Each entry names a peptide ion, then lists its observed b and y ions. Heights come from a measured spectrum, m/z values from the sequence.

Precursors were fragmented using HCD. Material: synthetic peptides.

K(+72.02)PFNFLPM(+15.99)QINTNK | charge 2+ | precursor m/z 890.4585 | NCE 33
147.113 14 y1
261.156 20 y2
298.176 24 b2
362.203 14 y3
445.245 69 b3
476.246 34 y4
559.287 22 b4
589.330 16 y5
706.356 27 b5
717.389 6 y6
819.440 32 b6
864.424 8 y7
961.477 100 y8
1063.528 4 b8
1074.561 18 y9
1221.630 14 y10
1304.671 5 b10
1335.673 11 y11
1418.714 12 b11
1482.741 10 y12
1579.794 4 y13

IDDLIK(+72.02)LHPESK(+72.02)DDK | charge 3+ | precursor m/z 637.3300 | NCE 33
147.113 15 y1
189.087 2 y3²⁺
229.118 33 b2
262.140 25 y2
344.145 55 b3
377.167 6 y3
445.709 2 y7²⁺
457.229 14 b4
514.238 9 y8²⁺
570.313 1 b5
570.780 2 y9²⁺
577.283 4 y4
664.315 13 y5
670.838 27 y10²⁺
727.380 28 y11²⁺
770.429 5 b6
783.922 12 y12²⁺
793.357 7 y6
841.436 17 y13²⁺
890.410 100 y7
898.949 24 y14²⁺
1027.469 40 y8
1140.553 24 y9
1340.669 17 y10
1453.753 3 y11

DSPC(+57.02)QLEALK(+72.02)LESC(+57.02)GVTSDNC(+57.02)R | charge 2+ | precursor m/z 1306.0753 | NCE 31
175.119 100 y1
203.066 9 b2
300.119 5 b3
852.384 14 b14²⁺
908.389 8 y8
930.429 1 b16²⁺
1205.046 11 y20²⁺
1397.578 3 y12
1456.699 23 b12

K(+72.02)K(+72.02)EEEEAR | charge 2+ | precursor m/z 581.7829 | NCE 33
175.119 18 y1
246.156 19 y2
375.199 8 y3
481.725 2 y7²⁺
504.241 12 y4
633.284 10 y5
962.443 100 y7

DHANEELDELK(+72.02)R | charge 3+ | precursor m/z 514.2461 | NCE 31
127.050 15 b2²⁺
175.119 100 y1
188.121 1 y2²⁺
244.663 2 y3²⁺
253.093 20 b2
324.130 41 b3
375.235 30 y2
488.319 52 y3
552.283 7 y8²⁺
567.216 67 b5
617.362 58 y4
696.258 78 b6
713.352 20 y11²⁺
732.389 100 y5
809.342 5 b7
845.473 18 y6
924.369 6 b8
1053.412 1 b9
1166.496 3 b10

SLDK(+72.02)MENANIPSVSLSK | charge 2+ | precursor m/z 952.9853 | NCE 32
147.113 11 y1
201.123 18 b2
234.145 25 y2
316.150 28 b3
347.229 5 y3
434.261 18 y4
516.266 24 b4
533.329 5 y5
620.361 2 y6
643.308 2 b11²⁺
647.307 11 b5
717.414 100 y7
776.349 4 b6
830.498 14 y8
836.417 1 b15²⁺
852.927 1 y15²⁺
890.392 1 b7
944.541 11 y9
961.430 5 b8
1015.578 8 y10
1075.472 6 b9
1129.621 9 y11
1188.557 4 b10
1258.664 8 y12
1285.609 2 b11
1389.704 14 y13

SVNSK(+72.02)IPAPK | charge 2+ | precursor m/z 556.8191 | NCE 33
147.113 31 y1
187.108 34 b2
244.166 57 y2
301.151 8 b3
315.203 8 y3
363.231 1 y6²⁺
388.183 3 b4
406.747 5 y7²⁺
412.255 100 y4
463.769 5 y8²⁺
525.340 29 y5
588.299 2 b5
701.383 1 b6
725.456 22 y6
812.488 33 y7
926.531 80 y8

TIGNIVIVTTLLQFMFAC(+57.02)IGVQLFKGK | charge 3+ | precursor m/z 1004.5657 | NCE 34
147.113 81 y1
215.139 43 b2
272.160 100 b3
386.203 68 b4
499.287 93 b5
598.356 14 b6
711.440 53 b7
810.508 38 b8
1220.682 99 y11

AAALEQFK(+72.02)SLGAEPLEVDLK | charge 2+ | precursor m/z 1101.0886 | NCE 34
143.081 12 b2
147.113 16 y1
214.119 43 b3
260.197 26 y2
327.203 17 b4
375.224 25 y3
456.245 12 b5
474.292 21 y4
584.304 10 b6
603.335 21 y5
731.372 13 b7
813.472 100 y7
931.488 7 b8
942.514 14 y8
994.533 3 y17²⁺
1013.551 10 y9
1070.573 50 y10
1183.657 18 y11
1270.689 40 y12
1470.805 22 y13
1617.873 9 y14

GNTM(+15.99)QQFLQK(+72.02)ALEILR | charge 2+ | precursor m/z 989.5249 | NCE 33
172.072 7 b2
175.119 34 y1
273.119 20 b3
288.203 28 y2
401.287 40 y3
420.155 9 b4
521.816 1 y8²⁺
530.330 41 y4
548.213 8 b5
578.358 1 y9²⁺
643.414 35 y5
676.272 5 b6
714.451 64 y6
823.340 4 b7
914.567 68 y7
936.424 3 b8
1042.625 87 y8
1064.483 2 b9
1155.710 92 y9
1302.778 100 y10
1335.636 1 b11
1430.837 54 y11
1558.895 35 y12
1705.931 2 y13

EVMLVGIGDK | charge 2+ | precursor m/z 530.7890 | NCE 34
147.113 16 y1
229.118 36 b2
262.140 11 y2
319.161 49 y3
360.159 9 b3
416.733 2 y8²⁺
432.245 12 y4
489.267 100 y5
588.335 86 y6
701.419 48 y7
832.460 56 y8
931.528 3 y9